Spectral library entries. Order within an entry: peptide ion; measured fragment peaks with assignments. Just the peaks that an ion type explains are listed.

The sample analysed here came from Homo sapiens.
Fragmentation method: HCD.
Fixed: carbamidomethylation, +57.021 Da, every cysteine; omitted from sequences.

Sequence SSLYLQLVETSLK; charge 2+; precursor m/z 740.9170
129.1021 14 y1-H2O
136.0755 46 imm Y
147.1130 20 y1
270.1447 97 b3-H2O
288.1559 53 b3
433.2065 16 b4-H2O
448.2750 16 y4
451.2212 17 b4
577.3221 47 y5
676.3862 45 y6
789.4731 100 y7
900.5065 53 y8-NH3
917.5350 94 y8
1030.6254 91 y9
1193.6814 83 y10
Certainty: near certain

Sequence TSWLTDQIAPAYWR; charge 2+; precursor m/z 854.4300
136.0758 6 imm Y
159.0914 68 imm W
161.0906 3 a2
169.0966 3 internal-AP
175.1184 6 y1
244.0923 6 internal-DQ
272.1752 10 internal-WL-CO
274.1180 5 internal-SW
300.1715 5 internal-WL
345.1381 4 internal-TDQ
357.1538 31 b3-H2O
361.1967 13 y2
375.1669 26 b3
387.2020 3 internal-SWL
401.2164 4 internal-WLT
470.2391 6 b4-H2O
488.2484 13 b4
524.2592 6 y3
571.2845 4 b5-H2O
658.3411 3 y11-H2O(2+)
692.3491 100 y5
763.3868 99 y6
814.3638 5 b7-H2O
876.4691 43 y7
987.4984 5 y8-NH3
1004.5270 39 y8
1119.5608 47 y9
1220.6051 67 y10
1333.6930 21 y11
Certainty: near certain

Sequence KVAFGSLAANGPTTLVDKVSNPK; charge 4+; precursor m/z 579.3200
115.0864 8 internal-AA-CO
120.0806 21 imm F
129.1020 48 y1-H2O
143.0812 9 internal-AA
147.1124 8 y1
171.1122 10 internal-VA
186.0864 9 internal-AN
226.1540 12 y2-H2O
244.1648 56 y2
299.2066 8 b3
343.2024 9 b7-H2O(2+)
358.2077 13 y3
363.1642 8 internal-AFGS
387.7276 8 b8(2+)
433.5807 22 y12(3+)
443.7526 7 y8(2+)
445.2389 28 y4
500.2952 11 y9(2+)
503.2999 8 b5
508.7789 8 b11(2+)
544.3112 25 y5
550.8182 25 y10(2+)
562.3345 9 a6
572.3178 44 b6-H2O
590.3280 86 b6
601.3403 27 y11(2+)
649.8672 85 y12(2+)
669.3721 9 y13-H2O(2+)
672.4015 30 y6
675.4176 21 a7
678.3777 93 y13(2+)
685.4026 18 b7-H2O
703.4114 100 b7
726.8859 49 y14-NH3(2+)
735.3989 68 y14(2+)
746.4536 11 a8
756.4363 11 b8-H2O
761.9157 8 y15-H2O(2+)
762.4052 58 y15-NH3(2+)
770.9178 37 y15(2+)
774.4481 71 b8
787.4279 54 y7
797.9245 36 y16-NH3(2+)
806.4351 19 y16(2+)
845.4855 27 b9
886.4964 76 y8
999.5786 41 y9
1100.6268 25 y10
1201.6759 12 y11
Certainty: very likely

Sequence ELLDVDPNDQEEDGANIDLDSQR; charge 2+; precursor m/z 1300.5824
175.1191 19 y1
201.1238 9 internal-LD-CO
212.1032 12 internal-PN
215.1030 12 internal-DV
215.1388 54 a2
225.1242 9 b2-H2O
229.1179 41 internal-LD
243.1338 80 b2
303.1776 19 y2
327.1299 23 internal-DPN
330.1310 12 internal-DVD
338.2068 36 b3-H2O
342.2048 9 internal-LLD
356.2193 15 b3
390.2091 88 y3
442.1588 11 internal-DPND
443.2127 23 internal-LDVD
453.2332 51 b4-H2O
455.1903 17 internal-PNDQ
457.2323 15 internal-IDLD
471.2444 44 b4
505.2362 46 y4
584.2308 23 internal-PNDQE
618.3206 87 y5
685.3459 7 b6
733.3472 79 y6
846.4314 21 y7
958.4149 24 y17(2+)
960.4736 47 y8
1031.5208 13 y9
1088.5327 100 y10
1203.5592 42 y11
1332.5938 38 y12
1461.6439 31 y13
1572.6866 21 y14-NH3
1589.7019 22 y14
1704.7244 24 y15
1915.8240 100 y17
Certainty: near certain

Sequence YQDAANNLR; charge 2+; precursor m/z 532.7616
136.0765 100 imm Y
175.1199 11 y1
229.0942 2 internal-NN
244.0941 3 internal-QD
275.1043 8 b2-NH3
292.1308 11 b2
402.2469 4 y3
407.1584 3 b3
442.2250 9 y8-H2O(2+)
499.2667 4 y4-NH3
516.2950 15 y4
587.3282 22 y5
658.3669 40 y6
755.3875 3 y7-H2O
756.3671 4 y7-NH3
773.3933 80 y7
884.4270 19 y8-NH3
Certainty: near certain

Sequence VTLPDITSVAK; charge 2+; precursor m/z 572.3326
129.1020 47 y1-H2O
130.0860 14 y1-NH3
143.1175 23 internal-VA-CO
147.1124 20 y1
171.1125 10 internal-VA
173.1280 35 a2
183.1124 69 b2-H2O
185.0913 11 internal-PD-CO
187.1437 16 internal-TL-CO
197.1279 7 internal-TL-H2O
200.1391 7 y2-H2O
201.1229 46 b2
213.0864 35 internal-PD
215.1385 7 internal-TL
218.1496 12 y2
229.1177 6 internal-DI
296.1960 26 b3-H2O
326.1701 18 internal-LPD
359.1923 8 internal-TSVA
404.2499 15 y4
415.7336 63 y8(2+)
427.2169 13 internal-TLPD
505.2969 17 y5
618.3807 20 y6
733.4064 25 y7
830.4598 100 y8
943.5439 16 y9
Certainty: near certain